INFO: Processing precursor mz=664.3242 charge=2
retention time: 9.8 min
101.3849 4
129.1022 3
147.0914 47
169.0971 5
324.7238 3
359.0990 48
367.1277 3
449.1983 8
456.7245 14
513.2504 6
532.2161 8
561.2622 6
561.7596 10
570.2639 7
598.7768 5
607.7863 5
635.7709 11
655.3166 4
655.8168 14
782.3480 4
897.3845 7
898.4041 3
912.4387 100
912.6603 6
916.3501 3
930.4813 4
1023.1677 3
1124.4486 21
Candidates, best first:
  RMEDHLDKNGI 0.99
Formula: C54H90N18O19S
Error: -0.9 ppm
Share of listed intensity explained: 22%
Backbone bonds with an ion: 6 of 10
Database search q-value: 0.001
Protein: Orotate phosphoribosyltransferase (pyrE, A0A4P9CBM0)
Neutral mass: 1326.634 Da
Marked peaks:
b7^2 449.1983
b8^2 513.2504
b4 532.2161
b9-H2O^2 561.2622
b9-NH3^2 561.7596
b9^2 570.2639
b10^2 598.7768
prec-H2O^2 655.3166
prec-NH3^2 655.8168
b6 782.3480
b7 897.3845

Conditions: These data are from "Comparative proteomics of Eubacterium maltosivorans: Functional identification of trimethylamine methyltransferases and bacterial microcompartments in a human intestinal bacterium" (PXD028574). The specimen is from Eubacterium maltosivorans. Recorded for this sample: material: cells; medium: basal medium with 2.5 g/L peptone and 2.5 g/L yeast extract; treatment: carnitine; dose: 20 mM; time: late exponential phase. The digesting enzyme was trypsin. The peptide ions were fragmented by HCD; the mass spectrometer was Orbitrap Exploris 480.